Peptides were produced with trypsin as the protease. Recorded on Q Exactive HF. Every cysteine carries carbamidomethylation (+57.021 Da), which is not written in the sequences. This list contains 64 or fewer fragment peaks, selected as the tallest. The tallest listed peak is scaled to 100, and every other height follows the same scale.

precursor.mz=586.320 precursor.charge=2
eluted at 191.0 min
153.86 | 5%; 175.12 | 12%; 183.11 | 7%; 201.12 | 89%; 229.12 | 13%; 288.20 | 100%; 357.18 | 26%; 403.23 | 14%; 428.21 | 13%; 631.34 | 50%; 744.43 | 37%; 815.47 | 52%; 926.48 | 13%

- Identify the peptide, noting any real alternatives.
  DLQAIIDDLR [very strong, 99%]

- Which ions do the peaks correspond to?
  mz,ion
175.12,y1
201.12,a2
229.12,b2
288.20,y2
357.18,b3
403.23,y3
428.21,b4
631.34,y5
744.43,y6
815.47,y7
926.48,y8-NH3

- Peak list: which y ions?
  y1, y2, y3, y5, y6 and y7.

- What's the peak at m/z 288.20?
  The ion observed at m/z 288.20 is y2. It represents the last 2 residues (LR), charge 1+.

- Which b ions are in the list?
  b2, b3 and b4.

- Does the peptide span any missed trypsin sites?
  None.